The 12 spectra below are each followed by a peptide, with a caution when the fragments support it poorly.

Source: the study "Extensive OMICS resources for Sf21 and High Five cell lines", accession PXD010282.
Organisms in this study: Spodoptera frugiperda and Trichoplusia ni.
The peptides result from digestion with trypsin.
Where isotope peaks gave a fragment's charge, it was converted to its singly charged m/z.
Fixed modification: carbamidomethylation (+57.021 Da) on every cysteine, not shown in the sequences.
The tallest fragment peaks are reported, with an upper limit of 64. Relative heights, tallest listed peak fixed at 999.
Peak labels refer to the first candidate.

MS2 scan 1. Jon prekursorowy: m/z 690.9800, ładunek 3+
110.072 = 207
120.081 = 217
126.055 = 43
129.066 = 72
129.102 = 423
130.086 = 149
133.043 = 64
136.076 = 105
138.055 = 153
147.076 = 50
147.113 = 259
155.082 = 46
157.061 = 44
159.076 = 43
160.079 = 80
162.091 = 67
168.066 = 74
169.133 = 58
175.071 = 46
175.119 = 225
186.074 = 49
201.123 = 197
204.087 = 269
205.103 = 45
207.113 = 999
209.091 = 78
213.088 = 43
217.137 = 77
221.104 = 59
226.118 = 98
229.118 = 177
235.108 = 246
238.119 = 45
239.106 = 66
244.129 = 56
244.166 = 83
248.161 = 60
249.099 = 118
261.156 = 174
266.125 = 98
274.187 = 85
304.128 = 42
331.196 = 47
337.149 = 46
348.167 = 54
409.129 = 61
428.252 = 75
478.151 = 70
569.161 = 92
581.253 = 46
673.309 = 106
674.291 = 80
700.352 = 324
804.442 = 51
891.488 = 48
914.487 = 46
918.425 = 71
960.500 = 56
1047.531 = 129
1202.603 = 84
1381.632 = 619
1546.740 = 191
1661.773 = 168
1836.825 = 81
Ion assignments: -
Leading candidate: no peptide assigned

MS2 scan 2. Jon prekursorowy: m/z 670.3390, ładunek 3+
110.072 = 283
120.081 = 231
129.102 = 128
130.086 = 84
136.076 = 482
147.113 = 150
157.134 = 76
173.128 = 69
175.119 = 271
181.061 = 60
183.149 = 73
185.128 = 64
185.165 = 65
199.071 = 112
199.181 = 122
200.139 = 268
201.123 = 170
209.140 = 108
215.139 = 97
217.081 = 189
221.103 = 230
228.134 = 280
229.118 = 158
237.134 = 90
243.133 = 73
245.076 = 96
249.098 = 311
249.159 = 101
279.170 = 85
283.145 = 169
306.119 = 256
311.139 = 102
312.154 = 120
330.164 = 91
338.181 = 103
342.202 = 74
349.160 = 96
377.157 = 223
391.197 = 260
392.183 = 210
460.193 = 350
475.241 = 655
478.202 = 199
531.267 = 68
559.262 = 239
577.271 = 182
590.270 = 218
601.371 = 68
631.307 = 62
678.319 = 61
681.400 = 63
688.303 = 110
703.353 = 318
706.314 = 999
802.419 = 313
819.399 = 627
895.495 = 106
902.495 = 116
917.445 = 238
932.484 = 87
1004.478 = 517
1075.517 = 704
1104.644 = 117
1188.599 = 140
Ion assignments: -
Leading candidate: unknown

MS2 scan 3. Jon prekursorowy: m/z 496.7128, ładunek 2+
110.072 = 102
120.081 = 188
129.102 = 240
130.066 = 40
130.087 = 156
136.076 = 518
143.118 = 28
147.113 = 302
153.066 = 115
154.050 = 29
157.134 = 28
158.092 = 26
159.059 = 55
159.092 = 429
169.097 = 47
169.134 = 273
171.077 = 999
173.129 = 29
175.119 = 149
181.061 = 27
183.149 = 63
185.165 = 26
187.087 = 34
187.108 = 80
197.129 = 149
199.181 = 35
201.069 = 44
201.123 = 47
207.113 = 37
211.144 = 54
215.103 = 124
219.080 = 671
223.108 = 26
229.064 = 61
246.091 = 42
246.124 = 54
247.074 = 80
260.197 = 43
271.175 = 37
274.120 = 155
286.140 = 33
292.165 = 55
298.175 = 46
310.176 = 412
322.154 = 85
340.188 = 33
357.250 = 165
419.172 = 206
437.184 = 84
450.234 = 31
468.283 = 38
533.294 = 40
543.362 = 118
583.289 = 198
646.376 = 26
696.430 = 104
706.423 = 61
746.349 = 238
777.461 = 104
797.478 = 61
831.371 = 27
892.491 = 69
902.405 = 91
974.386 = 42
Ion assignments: y1-H2O = 129.10, y1-NH3 = 130.09, imm Y = 136.08, y1 = 147.11, imm W = 159.09, a2 = 219.08, b2-H2O = 229.06, b2 = 247.07, y2-H2O = 292.17, y2 = 310.18, int(YSW-H2O) = 419.17, int(YSW) = 437.18, y4 = 583.29, y5 = 746.35
Leading candidate: DMYSWYK
Assignment confidence: 0.40
Also possible: another sequence or form, probability 0.60

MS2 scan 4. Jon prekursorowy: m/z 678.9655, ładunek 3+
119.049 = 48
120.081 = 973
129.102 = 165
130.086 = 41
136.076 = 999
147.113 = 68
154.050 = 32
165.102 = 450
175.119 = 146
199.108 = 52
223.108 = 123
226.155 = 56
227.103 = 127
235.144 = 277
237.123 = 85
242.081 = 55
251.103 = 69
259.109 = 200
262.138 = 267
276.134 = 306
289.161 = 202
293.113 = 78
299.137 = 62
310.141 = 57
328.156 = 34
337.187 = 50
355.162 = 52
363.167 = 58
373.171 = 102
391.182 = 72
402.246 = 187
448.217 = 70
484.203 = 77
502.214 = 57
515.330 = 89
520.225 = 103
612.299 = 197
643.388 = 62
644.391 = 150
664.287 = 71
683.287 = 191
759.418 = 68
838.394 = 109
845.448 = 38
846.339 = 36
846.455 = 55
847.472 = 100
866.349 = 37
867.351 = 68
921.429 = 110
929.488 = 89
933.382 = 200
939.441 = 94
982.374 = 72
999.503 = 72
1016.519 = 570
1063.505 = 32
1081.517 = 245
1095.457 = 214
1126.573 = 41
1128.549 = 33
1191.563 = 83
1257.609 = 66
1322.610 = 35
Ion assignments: y1-H2O = 129.10, y1-NH3 = 130.09, imm Y = 136.08, y1 = 147.11, b2 = 226.16, y2 = 262.14, b3-H2O = 337.19, int(PEQ) = 355.16, y3-H2O = 373.17, y3 = 391.18, int(PEQE) = 484.20, y4-H2O = 502.21, y4 = 520.23, b5 = 612.30, y5 = 683.29, b7 = 838.39, b8-H2O = 921.43, y7 = 933.38, b8 = 939.44
Leading candidate: KPEQEPETYSYYEEDK
Assignment confidence: 0.90

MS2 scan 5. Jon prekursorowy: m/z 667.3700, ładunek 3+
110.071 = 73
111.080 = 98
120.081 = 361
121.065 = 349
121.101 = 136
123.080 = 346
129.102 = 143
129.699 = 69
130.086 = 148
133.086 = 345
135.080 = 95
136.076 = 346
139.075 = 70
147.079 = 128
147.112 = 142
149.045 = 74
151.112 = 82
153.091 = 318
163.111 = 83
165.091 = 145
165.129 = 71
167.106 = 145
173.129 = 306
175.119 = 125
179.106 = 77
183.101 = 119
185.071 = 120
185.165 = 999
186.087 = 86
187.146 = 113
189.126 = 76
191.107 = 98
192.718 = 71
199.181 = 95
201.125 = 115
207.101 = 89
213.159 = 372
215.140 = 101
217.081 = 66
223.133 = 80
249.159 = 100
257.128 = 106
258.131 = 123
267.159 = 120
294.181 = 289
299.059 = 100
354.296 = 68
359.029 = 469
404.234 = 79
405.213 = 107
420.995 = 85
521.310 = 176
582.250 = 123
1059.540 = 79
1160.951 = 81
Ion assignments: -
Leading candidate: no peptide assigned

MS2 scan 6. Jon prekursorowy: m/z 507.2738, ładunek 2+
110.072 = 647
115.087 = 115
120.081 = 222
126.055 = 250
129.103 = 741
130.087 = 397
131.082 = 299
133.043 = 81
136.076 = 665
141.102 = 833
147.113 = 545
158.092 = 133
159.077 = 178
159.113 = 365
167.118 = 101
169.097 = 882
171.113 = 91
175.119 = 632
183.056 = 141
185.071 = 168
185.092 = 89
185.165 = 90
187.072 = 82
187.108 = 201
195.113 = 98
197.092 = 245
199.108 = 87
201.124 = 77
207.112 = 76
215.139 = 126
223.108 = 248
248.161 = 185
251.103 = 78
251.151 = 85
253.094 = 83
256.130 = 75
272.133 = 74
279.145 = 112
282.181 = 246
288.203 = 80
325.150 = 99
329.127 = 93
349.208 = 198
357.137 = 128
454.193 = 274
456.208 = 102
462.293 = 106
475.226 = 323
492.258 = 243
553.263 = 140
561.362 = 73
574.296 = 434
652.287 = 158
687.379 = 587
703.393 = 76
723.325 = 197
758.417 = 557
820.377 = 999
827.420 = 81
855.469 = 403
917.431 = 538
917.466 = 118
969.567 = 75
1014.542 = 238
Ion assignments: a2 = 131.08, y1-NH3 = 158.09, b2 = 159.08, y1 = 175.12, b3 = 256.13, int(PAL) = 282.18, y4 = 475.23, y5 = 574.30, y6 = 687.38, y7 = 758.42, y8 = 855.47
Leading candidate: SAPALVNGER
Assignment confidence: 0.95

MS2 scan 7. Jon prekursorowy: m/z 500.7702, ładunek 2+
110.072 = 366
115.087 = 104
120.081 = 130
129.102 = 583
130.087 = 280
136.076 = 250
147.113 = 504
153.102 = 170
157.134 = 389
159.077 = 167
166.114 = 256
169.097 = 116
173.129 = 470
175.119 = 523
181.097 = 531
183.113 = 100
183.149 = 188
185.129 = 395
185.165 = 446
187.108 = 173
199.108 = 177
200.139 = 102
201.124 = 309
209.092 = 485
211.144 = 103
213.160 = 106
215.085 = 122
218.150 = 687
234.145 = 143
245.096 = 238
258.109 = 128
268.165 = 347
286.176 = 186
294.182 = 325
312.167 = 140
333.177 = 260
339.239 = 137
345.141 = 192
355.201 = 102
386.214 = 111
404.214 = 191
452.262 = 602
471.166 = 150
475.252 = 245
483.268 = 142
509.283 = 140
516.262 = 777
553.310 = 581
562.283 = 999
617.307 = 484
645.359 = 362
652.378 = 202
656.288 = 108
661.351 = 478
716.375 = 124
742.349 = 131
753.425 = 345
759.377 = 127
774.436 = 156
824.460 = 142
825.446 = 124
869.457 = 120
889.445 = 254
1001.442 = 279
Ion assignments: y1-H2O = 129.10, y1-NH3 = 130.09, y1 = 147.11, a2 = 199.11, y2-H2O = 200.14, y2-NH3 = 201.12, b2-H2O = 209.09, y2 = 218.15, int(AAD) = 258.11, y3 = 333.18, int(SAAD) = 345.14, y4 = 404.21, y5 = 475.25, y6 = 562.28, y7 = 661.35, y8 = 774.44
Leading candidate: EPIVSAADAK
Assignment confidence: 0.99

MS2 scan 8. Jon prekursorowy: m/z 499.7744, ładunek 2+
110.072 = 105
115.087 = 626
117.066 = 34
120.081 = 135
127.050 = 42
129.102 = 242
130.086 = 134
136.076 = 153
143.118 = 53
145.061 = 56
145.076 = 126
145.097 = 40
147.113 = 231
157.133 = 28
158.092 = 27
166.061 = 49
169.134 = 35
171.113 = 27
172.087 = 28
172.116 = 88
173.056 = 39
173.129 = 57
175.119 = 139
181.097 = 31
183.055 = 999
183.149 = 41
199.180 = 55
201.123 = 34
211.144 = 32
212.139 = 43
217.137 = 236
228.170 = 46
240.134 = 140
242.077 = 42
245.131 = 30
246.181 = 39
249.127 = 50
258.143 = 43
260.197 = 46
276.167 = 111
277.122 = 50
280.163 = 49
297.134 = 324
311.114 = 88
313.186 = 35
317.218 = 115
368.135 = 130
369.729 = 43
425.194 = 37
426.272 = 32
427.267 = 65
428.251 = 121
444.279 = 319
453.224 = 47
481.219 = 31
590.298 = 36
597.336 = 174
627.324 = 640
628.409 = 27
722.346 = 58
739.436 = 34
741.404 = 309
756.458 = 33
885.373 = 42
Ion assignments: -
Leading candidate: none found

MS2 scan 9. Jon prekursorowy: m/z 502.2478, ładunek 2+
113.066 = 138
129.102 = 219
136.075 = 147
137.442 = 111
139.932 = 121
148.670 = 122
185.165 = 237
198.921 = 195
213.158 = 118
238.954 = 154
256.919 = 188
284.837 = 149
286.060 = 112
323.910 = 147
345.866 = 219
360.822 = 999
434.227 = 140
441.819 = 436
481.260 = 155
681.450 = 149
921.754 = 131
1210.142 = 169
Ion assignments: -
Leading candidate: no reliable match

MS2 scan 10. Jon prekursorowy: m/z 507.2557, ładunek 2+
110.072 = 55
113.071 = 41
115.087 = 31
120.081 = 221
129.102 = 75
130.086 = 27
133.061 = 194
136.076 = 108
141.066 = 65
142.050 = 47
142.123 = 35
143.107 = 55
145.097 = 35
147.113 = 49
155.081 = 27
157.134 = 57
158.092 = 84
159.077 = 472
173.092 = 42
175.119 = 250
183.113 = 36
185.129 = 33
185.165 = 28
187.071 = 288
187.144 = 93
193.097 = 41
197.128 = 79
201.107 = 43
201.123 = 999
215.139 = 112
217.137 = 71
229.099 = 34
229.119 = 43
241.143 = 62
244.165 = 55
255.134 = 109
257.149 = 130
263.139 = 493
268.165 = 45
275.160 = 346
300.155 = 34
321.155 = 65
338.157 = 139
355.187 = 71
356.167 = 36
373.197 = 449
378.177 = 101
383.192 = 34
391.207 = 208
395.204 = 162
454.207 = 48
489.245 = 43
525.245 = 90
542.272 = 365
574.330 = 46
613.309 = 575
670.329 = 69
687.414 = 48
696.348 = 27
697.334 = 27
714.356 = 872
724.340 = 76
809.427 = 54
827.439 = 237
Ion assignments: imm F = 120.08, imm Y = 136.08, y1-NH3 = 158.09, a2 = 159.08, y1 = 175.12, b2 = 187.07, b3 = 300.16, b4-H2O = 383.19, y4 = 613.31, y5-H2O = 696.35, y5-NH3 = 697.33, y5 = 714.36, y6-H2O = 809.43, y6 = 827.44
Leading candidate: GELTYFQR
Assignment confidence: 0.70
Also possible: another sequence or form, probability 0.30

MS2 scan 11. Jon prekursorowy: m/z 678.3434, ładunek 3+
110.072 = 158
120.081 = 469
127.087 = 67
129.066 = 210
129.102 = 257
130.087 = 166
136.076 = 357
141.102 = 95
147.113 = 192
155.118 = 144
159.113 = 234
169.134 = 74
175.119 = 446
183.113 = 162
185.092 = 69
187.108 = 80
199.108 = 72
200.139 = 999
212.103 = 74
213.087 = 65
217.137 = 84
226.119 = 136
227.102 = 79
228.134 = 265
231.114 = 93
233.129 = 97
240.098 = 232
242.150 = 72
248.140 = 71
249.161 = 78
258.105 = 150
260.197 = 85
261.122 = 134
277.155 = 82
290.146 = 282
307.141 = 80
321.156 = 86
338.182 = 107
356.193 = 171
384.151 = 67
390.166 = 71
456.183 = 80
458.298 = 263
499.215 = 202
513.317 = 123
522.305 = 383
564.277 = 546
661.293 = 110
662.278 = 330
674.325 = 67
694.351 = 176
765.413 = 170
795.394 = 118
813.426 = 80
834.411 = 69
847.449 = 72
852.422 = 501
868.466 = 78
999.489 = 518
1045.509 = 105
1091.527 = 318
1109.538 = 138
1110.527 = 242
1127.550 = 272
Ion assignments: y1 = 175.12, b2 = 242.15, y2 = 290.15, b10-NH3²⁺ = 564.28, b12²⁺ = 694.35, b9 = 1045.51, b10-NH3 = 1127.55
Leading candidate: QIARSIDCTVDKLNEDR
Assignment confidence: 0.55
Also possible: another sequence or form, probability 0.45

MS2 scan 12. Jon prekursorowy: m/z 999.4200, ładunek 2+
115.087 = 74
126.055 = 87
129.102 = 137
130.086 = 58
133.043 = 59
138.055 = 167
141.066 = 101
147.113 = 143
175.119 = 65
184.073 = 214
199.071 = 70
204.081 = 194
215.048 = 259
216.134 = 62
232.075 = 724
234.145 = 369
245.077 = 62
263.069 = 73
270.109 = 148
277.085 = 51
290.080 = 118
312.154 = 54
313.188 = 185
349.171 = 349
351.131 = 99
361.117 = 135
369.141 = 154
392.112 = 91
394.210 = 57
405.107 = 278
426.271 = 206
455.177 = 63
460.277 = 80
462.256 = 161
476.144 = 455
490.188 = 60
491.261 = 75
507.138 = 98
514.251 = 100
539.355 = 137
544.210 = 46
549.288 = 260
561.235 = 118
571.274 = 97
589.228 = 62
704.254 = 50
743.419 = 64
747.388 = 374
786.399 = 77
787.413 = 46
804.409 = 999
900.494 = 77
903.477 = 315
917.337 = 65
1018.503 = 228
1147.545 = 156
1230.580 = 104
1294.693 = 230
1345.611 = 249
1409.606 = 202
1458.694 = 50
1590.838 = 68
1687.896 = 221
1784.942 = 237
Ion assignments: y1-H2O = 129.10, y1-NH3 = 130.09, imm C(cam) = 133.04, y1 = 147.11, a2 = 204.08, y2-H2O = 216.13, b2 = 232.08, y2 = 234.15, y3 = 349.17, b3 = 361.12, y4 = 462.26, y5 = 549.29, a5 = 561.24, b5 = 589.23, b6 = 704.25, y9 = 903.48, y10 = 1018.50
Leading candidate: ACEEVDM[Oxidation]QDIGPSSLDSK selected as M+1
Assignment confidence: 0.90